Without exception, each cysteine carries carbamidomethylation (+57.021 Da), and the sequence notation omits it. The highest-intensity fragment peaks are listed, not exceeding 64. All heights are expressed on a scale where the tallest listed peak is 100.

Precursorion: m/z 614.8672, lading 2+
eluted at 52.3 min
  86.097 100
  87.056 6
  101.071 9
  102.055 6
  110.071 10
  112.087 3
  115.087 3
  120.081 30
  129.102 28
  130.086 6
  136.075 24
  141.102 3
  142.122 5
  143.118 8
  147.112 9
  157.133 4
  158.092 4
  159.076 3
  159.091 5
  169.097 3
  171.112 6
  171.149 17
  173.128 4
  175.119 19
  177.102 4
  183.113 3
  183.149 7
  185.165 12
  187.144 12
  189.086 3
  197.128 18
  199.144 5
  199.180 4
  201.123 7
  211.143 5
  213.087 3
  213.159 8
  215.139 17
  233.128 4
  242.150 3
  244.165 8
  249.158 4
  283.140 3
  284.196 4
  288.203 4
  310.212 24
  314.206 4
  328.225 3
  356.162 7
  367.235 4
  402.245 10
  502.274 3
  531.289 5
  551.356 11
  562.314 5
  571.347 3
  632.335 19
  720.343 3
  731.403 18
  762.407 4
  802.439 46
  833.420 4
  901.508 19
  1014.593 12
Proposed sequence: LTLVAVTEGGLR
Reliability: confident, 99%
Elemental formula: C54H97N15O17
Monoisotopic mass: 1227.7187 Da
Mass error: +0.9 ppm
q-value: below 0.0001
Protein match: Nuclear pore complex protein Nup155 (PHATRDRAFT_35311, B7FY57)
Location: 502-513
Stretches of unproven order: L1-T2
Annotated peaks:
ion	m/z
immonium L/I	86.10
immonium E	102.06
immonium R-NH3	112.09
int(VA-CO)	143.12
y1-NH3	158.09
int(VA)	171.11
int(VT-CO)	173.13
y1	175.12
int(VT-H2O)	183.11
int(LV-CO)	185.17
a2	187.14
b2-H2O	197.13
int(VT)	201.12
int(LV)	213.16
b2	215.14
int(LVA)	284.20
y2	288.20
b3-H2O	310.21
int(TLV)	314.21
b3	328.23
y4	402.25
y5	531.29
y6	632.34
y7	731.40
y8	802.44
y9	901.51
y10	1014.59

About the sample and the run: Sample species: Phaeodactylum tricornutum. Experimental condition: material: cells. Digestion enzyme: trypsin. Spectra were acquired on Q Exactive Plus.